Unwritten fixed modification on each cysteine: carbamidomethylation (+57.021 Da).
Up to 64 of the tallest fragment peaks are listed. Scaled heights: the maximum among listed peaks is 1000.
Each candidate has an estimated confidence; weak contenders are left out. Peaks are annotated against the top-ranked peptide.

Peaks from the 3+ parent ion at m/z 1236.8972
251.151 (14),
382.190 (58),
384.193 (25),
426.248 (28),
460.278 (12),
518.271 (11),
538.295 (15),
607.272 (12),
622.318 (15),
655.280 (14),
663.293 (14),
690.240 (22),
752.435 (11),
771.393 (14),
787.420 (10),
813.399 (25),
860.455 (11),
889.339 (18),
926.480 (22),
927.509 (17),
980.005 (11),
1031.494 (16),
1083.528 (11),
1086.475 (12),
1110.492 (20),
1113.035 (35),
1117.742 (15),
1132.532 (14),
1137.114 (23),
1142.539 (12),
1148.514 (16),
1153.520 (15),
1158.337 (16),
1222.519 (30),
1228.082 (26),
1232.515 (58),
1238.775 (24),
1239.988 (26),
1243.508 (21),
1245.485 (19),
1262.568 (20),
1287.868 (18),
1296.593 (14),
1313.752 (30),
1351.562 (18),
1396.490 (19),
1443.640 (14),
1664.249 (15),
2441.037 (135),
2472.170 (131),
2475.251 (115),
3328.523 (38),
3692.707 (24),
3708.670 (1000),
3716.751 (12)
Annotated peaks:
mz,ion
1086.475,y17^2
1664.249,y28^2
1153.520,y29^3 +M
251.151,b2 +IH
382.190,b3 +M
1228.082,b20^2
1296.593,b21^2 +H
3708.670,precursor
Leading candidate: IHMPAALVSNLCDDKYNWYYHTEPQPGMDSR - 60%
Neutral mass: 3707.670 Da

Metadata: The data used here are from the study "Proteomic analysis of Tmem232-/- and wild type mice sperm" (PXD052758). The sample analysed here came from Mus musculus. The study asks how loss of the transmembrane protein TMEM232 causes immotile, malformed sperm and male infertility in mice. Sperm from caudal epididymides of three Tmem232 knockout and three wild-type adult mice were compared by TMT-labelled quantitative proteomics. Sample conditions: material: sperm from caudal epididymis; time: 8 weeks old; multiplexed genotypes: Tmem232 knockout and wild type. Protein cleavage by trypsin. Instrument used: timsTOF Pro. Note that fragments of known charge are reported as if singly charged.